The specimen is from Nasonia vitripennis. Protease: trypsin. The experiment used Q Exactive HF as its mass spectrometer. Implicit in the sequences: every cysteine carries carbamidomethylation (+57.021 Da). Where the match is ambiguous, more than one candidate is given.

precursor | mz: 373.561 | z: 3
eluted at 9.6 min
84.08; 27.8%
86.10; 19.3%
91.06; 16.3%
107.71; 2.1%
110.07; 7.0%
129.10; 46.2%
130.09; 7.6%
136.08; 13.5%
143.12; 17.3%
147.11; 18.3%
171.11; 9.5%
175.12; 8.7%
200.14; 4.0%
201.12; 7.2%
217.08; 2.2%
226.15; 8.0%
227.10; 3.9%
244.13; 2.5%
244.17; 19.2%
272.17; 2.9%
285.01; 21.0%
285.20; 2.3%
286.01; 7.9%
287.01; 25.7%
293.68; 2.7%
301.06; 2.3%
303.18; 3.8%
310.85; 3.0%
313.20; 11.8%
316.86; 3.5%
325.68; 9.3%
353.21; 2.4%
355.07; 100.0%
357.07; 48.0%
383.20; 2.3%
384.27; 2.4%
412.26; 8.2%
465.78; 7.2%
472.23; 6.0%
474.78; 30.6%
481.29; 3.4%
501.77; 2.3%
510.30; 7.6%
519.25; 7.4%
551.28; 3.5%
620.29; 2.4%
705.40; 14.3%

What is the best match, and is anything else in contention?
VAPERPPKPK [99%]

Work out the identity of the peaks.
147.11 y1 +K
244.17 y2 +P
474.78 y8++
316.86 y8+++
510.30 y9++ +A
171.11 b2 +VA
325.68 b6++
129.10 y1-H2O
130.09 y1-NH3
226.15 y2-H2O
465.78 y8-H2O++
143.12 a2
383.20 int PER
705.40 int PERPPK
84.08 K-NH3 immonium